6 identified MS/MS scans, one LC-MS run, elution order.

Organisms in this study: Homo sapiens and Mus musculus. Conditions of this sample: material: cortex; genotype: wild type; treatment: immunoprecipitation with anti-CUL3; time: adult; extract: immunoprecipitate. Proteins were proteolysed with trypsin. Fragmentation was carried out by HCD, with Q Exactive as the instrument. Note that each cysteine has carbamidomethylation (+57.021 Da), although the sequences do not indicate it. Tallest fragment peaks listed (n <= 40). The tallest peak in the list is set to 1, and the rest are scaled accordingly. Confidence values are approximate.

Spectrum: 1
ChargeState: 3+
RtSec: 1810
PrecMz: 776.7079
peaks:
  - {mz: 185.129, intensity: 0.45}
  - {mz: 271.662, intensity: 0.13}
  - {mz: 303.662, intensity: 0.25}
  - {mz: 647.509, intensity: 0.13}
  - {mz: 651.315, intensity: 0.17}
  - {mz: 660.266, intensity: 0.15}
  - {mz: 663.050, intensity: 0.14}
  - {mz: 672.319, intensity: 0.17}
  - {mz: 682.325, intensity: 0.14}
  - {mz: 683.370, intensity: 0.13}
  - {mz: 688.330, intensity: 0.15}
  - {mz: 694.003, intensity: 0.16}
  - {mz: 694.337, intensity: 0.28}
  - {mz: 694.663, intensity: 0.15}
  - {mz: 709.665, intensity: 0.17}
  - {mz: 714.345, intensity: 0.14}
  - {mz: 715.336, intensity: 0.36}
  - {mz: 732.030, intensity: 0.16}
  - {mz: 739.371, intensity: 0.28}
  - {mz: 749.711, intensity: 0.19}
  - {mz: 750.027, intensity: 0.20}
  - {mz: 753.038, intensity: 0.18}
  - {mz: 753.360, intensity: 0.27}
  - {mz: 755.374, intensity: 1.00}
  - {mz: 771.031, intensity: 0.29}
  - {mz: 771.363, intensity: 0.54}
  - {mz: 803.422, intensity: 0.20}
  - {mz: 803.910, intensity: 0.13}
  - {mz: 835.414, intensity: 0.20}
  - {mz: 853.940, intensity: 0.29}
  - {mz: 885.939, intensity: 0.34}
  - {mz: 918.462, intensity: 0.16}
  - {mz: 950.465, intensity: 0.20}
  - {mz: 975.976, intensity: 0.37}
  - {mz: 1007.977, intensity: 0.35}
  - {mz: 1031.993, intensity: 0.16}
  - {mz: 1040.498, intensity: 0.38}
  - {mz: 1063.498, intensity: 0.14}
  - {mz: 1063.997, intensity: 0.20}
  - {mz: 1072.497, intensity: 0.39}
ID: ALEDETKNHEAQIQDM[Oxidation]RQR
Assignment confidence: 0.90
Could also be: none close
Modified residues: oxidation on M16 | Explained intensity: 67% | Bond coverage: 8 of 18 | Species: Mus musculus
Fragment ions: 185.129 b2, 271.662 y4-CH4SO++, 303.662 y4++, 672.319 y16+++, 714.345 y11++, 715.336 y17+++, 739.371 y12-CH4SO++, 755.374 precursor-CH4SO+++, 771.031 precursor-NH3+++, 771.363 y12++, 835.414 y13++, 853.940 y14-CH4SO++, 885.939 y14++, 918.462 y15-CH4SO++, 950.465 y15++, 975.976 y16-CH4SO++, 1007.977 y16++, 1040.498 y17-CH4SO++, 1063.498 y17-H2O++, 1063.997 y17-H2O++ 13C, 1072.497 y17++

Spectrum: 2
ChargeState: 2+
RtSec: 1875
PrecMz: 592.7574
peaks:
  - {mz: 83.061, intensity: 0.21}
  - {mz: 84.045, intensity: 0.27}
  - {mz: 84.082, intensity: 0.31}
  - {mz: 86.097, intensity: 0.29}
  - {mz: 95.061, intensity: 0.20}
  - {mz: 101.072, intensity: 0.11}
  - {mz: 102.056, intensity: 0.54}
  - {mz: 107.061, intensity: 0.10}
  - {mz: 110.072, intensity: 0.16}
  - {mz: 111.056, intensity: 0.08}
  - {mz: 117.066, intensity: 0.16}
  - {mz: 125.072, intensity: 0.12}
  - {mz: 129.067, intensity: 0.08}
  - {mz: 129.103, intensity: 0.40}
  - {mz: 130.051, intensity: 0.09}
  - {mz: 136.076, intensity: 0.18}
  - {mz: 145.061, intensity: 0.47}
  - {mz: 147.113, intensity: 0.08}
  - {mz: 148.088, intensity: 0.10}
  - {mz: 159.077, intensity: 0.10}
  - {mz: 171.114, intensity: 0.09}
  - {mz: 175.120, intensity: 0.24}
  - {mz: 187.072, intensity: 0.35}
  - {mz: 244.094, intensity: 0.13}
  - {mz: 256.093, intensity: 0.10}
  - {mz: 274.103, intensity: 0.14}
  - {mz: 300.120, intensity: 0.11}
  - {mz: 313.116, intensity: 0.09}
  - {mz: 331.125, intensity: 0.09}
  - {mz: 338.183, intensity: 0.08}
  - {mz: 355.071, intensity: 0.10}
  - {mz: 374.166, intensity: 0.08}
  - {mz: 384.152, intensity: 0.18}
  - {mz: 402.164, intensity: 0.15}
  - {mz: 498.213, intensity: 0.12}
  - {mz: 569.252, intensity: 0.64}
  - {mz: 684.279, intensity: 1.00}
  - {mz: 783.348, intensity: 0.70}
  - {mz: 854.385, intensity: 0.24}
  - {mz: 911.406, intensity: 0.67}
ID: SGEGAVDACYR
Assignment confidence: 0.99
Could also be: none close
Modified residues: only the fixed ones | Explained intensity: 75% | Bond coverage: 9 of 10
Fragment ions: 84.045 imm E-H2O, 101.072 int. GA-CO, 102.056 imm E, 117.066 a2, 129.067 int. GA, 136.076 imm Y, 145.061 b2, 159.077 int. GE-CO, 171.114 int. AV, 175.120 y1, 187.072 int. GE, 244.094 int. GEG, 256.093 b3-H2O, 274.103 b3, 313.116 b4-H2O, 331.125 b4, 338.183 y2, 374.166 a5, 384.152 b5-H2O, 402.164 b5, 498.213 y3, 569.252 y4, 684.279 y5, 783.348 y6, 854.385 y7, 911.406 y8

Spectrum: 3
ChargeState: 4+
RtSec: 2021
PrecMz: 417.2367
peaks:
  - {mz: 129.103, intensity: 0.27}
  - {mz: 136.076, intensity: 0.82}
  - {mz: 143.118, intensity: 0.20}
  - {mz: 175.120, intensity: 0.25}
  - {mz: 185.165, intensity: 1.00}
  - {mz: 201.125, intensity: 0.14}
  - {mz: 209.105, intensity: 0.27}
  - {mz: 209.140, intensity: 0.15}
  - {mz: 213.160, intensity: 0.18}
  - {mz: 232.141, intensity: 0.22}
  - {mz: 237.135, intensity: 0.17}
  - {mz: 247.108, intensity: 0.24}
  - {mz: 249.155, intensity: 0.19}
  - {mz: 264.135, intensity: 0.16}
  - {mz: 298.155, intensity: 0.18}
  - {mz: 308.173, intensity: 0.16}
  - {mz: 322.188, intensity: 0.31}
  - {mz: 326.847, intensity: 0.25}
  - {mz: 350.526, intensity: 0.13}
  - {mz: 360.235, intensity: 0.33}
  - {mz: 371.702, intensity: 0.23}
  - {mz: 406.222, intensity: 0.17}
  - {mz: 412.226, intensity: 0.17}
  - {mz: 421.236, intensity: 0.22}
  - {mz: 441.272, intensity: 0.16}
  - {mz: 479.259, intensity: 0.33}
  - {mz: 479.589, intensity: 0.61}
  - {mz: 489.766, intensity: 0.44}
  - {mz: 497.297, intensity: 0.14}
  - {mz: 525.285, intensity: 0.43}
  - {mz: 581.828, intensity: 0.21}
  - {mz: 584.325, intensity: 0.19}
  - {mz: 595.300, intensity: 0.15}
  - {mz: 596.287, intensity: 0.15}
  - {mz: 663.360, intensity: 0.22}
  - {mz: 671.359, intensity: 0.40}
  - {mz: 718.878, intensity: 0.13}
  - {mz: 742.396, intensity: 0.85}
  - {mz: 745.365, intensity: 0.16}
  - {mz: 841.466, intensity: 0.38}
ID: VIQYLAHVASSHKGR
Assignment confidence: 0.99
Could also be: none close
Modified residues: none | Explained intensity: 71% | Bond coverage: 13 of 14
Fragment ions: 136.076 imm Y, 175.120 y1, 185.165 a2, 209.105 int. AH, 209.140 int. HV-CO, 213.160 b2, 232.141 y2, 237.135 int. HV, 308.173 int. AHV, 322.188 int. LAH, 326.847 y9+++, 350.526 y10+++, 360.235 y3, 371.702 y7++, 421.236 y8++, 489.766 y9++, 497.297 y4, 525.285 y10++, 581.828 y11++, 584.325 y5, 663.360 y12++, 671.359 y6, 718.878 y13-NH3++, 742.396 y7, 841.466 y8

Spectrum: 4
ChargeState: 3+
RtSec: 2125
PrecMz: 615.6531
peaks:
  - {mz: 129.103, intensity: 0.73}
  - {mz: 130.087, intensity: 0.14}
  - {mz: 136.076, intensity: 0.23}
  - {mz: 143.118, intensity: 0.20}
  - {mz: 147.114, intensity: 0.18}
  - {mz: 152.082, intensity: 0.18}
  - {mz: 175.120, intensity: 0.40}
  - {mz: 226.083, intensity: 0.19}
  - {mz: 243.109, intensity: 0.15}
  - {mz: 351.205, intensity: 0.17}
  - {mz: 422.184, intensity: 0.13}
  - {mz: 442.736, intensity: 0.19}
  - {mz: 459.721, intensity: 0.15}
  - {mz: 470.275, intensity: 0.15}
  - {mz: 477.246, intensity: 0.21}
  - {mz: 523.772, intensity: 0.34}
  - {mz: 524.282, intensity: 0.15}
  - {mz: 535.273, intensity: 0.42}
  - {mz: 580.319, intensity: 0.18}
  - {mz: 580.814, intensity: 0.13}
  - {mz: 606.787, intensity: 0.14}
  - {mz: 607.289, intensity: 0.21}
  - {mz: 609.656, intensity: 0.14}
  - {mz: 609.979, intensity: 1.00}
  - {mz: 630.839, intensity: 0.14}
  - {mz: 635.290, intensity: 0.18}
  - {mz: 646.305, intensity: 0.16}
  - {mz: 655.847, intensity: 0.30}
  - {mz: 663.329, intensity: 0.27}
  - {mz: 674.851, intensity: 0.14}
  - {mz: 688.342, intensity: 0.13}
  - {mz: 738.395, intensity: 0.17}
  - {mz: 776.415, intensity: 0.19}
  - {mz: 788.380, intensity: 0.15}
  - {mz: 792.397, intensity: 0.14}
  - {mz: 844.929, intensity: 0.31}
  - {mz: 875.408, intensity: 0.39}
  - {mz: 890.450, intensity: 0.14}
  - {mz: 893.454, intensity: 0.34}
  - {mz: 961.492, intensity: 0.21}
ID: RAIEREEGQLQLCSR
Assignment confidence: 0.99
Could also be: none close
Modified residues: only the fixed ones | Explained intensity: 46% | Bond coverage: 9 of 14
Fragment ions: 175.120 y1, 422.184 y3, 442.736 b7++, 470.275 b4, 535.273 y4, 609.656 precursor-H2O+++, 609.979 precursor-NH3+++, 646.305 y5-NH3, 655.847 b11++, 663.329 y5, 688.342 y11++, 738.395 b6-NH3, 776.415 y6, 792.397 b13++, 844.929 y14++, 961.492 y8

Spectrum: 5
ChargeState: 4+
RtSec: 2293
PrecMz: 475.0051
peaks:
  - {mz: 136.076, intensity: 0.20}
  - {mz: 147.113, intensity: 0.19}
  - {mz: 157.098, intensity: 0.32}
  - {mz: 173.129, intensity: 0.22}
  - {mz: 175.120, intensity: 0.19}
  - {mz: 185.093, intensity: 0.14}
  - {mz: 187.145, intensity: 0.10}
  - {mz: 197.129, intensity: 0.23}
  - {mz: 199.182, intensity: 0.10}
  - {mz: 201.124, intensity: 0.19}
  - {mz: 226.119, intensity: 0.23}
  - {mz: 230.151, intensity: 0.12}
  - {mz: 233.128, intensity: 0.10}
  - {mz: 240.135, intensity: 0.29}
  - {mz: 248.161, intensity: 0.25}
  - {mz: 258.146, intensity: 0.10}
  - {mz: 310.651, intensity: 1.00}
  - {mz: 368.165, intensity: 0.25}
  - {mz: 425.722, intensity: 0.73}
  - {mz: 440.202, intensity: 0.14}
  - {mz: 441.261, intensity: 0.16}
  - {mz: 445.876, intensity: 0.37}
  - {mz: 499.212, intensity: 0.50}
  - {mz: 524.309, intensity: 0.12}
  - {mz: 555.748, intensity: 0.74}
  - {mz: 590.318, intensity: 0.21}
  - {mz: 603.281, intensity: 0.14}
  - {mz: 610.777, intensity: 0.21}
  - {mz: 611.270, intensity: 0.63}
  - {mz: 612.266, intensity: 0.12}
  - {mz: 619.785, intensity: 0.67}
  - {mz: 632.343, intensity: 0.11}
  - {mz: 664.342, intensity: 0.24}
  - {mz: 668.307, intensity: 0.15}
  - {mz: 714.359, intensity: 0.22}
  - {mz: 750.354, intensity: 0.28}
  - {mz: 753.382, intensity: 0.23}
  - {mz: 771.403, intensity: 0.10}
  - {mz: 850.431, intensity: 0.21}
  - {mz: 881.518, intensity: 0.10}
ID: VEKITSEGGDGATKYITK
Assignment confidence: 0.90
Could also be: none close
Modified residues: none | Explained intensity: 15% | Bond coverage: 5 of 17
Fragment ions: 136.076 imm Y, 147.113 y1, 201.124 a2, 230.151 y2-H2O, 248.161 y2, 441.261 y8++, 524.309 y4, 714.359 y14++, 881.518 y8

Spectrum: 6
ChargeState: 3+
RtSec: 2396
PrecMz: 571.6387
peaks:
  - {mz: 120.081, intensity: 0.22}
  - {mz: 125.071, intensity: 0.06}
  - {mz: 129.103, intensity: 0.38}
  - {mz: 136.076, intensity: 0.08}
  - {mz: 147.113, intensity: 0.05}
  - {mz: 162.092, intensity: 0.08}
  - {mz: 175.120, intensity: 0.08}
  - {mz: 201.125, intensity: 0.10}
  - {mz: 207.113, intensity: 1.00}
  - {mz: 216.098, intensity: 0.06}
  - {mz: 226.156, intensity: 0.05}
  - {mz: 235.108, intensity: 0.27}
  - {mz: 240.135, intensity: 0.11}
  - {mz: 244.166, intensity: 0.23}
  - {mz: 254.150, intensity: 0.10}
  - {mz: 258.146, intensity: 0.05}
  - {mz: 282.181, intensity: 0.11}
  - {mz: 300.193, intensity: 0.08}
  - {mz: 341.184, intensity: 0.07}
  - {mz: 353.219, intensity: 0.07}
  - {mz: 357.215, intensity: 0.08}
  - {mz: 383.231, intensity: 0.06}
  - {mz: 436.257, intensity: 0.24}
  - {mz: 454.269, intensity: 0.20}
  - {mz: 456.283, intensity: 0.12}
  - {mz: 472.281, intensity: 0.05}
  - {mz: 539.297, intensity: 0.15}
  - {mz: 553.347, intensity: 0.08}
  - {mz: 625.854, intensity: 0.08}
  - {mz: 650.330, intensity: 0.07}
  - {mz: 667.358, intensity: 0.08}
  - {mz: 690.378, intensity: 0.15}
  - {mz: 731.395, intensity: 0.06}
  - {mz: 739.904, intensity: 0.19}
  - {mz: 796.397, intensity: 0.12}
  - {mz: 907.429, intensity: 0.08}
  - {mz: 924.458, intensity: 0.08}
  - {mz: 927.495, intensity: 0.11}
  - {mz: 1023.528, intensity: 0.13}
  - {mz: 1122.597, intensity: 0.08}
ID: SFVEKVVQEQGTHPK
Assignment confidence: 0.99
Could also be: none close
Modified residues: none | Explained intensity: 70% | Bond coverage: 10 of 14 | Species: Mus musculus
Fragment ions: 120.081 imm F, 129.103 y1-H2O, 147.113 y1, 207.113 a2, 226.156 y2-H2O, 235.108 b2, 240.135 int. EK-H2O, 244.166 y2, 258.146 int. EK, 357.215 int. VEK, 456.283 int. VEKV, 539.297 y5, 625.854 y11++, 650.330 y6-NH3, 667.358 y6, 690.378 b6, 731.395 y13-NH3++, 739.904 y13++, 796.397 y7, 907.429 y8-NH3, 924.458 y8, 1023.528 y9, 1122.597 y10